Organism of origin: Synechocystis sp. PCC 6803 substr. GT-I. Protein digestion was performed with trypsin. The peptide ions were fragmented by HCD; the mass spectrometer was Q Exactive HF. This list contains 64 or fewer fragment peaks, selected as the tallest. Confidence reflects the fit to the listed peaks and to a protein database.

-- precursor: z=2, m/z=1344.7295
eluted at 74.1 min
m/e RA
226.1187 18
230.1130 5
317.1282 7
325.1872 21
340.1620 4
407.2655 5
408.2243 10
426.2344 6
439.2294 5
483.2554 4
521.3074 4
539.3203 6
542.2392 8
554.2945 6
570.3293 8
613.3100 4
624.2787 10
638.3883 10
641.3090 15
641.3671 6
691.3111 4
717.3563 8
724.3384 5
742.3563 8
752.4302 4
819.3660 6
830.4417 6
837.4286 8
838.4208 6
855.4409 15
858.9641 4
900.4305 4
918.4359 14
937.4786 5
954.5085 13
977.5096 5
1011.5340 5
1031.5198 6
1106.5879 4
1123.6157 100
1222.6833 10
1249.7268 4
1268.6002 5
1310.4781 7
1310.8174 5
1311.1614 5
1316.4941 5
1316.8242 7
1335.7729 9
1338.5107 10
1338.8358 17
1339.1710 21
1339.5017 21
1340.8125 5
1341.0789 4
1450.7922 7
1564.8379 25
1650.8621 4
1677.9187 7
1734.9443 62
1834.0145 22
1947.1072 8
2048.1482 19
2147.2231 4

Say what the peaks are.
407.2655 -> y3, 570.3293 -> y4, 641.3671 -> y5, 1123.6157 -> y10, 1222.6833 -> y11, 1335.7729 -> y12, 1450.7922 -> y13, 1564.8379 -> y14, 1677.9187 -> y15, 1734.9443 -> y16, 1834.0145 -> y17, 1947.1072 -> y18, 2048.1482 -> y19, 2147.2231 -> y20, 317.1282 -> b3, 542.2392 -> b5, 641.3090 -> b6, 742.3563 -> b7, 855.4409 -> b8, 954.5085 -> b9, 1011.5340 -> b10, 858.9641 -> y16-H2O²⁺, 624.2787 -> b6-NH3, 724.3384 -> b7-H2O, 837.4286 -> b8-H2O, 838.4208 -> b8-NH3, 937.4786 -> b9-NH3, 613.3100 -> a6, 226.1187 -> int PQ, 325.1872 -> int PQV, 340.1620 -> int NPQ, 426.2344 -> int PQVT, 439.2294 -> int NPQV, 483.2554 -> int PASNL, 539.3203 -> int PQVTL, 554.2945 -> int PASNLA, 638.3883 -> int PQVTLV

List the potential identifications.
MANPQVTLVGINDLVPASNLAYLFK, 99%

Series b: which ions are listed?
b3, b5, b6, b7, b8, b9 and b10.